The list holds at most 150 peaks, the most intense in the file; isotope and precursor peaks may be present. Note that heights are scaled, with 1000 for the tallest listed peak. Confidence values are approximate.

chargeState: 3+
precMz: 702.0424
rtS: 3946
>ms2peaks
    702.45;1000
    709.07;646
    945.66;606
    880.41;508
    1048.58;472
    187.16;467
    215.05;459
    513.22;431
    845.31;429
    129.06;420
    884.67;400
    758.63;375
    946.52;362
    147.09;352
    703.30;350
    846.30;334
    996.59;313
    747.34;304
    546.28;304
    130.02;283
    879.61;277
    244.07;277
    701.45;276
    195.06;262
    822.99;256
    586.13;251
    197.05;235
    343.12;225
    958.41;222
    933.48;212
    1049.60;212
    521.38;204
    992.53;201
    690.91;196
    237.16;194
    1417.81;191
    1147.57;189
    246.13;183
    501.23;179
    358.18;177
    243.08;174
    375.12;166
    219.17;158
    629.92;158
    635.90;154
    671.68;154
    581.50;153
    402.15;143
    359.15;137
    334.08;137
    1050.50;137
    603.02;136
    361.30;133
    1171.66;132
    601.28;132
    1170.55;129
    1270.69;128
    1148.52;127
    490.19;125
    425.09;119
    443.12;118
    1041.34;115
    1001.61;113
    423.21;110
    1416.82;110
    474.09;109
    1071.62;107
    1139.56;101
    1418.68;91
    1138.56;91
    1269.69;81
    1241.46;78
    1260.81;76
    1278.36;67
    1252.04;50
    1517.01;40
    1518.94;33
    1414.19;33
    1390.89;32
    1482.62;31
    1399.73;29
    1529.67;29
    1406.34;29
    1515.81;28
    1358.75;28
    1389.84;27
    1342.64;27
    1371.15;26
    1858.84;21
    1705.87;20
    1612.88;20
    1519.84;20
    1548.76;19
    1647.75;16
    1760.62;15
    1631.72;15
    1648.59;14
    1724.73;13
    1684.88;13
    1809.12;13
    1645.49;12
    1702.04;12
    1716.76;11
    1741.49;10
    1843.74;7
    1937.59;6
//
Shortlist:
* LTMNEVFVEGRPQLETLK	confident
Mods: none | Molecular formula: C93H154N24O29S | Calculated monoisotopic mass: 2103.1034 Da | Error: +0.9 ppm | Bonds covered: 11 of 17 | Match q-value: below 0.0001 | Observed mass: 2103.105 Da
Interpreted peaks:
- y1, 147.09
- y3, 361.30
- y4, 490.19
- y4++, 246.13
- y9++, 521.38
- y10, 1170.55
- y10++, 586.13
- y11, 1269.69
- y12, 1416.82
- y12++, 709.07
- y13, 1515.81
- y13++, 758.63
- y14++, 822.99
- y15++, 880.41
- y16++, 945.66
- b2, 215.05
- y1-H2O, 129.06
- y2-NH3, 243.08
- y12-NH3, 1399.73
- b2-H2O, 197.05
- b4-NH3, 443.12
- b11-H2O++, 629.92
- a2, 187.16

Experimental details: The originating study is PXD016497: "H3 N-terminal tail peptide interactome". The sample was obtained from Xenopus laevis. Sample details: material: egg extract; extract: biotinylated H3.3 N-terminal tail peptide pull-down, streptavidin beads. The protease here was trypsin. Instrument: Orbitrap Fusion; fragmentation: HCD. Low-resolution MS/MS; allow 0.5 m/z on fragment masses.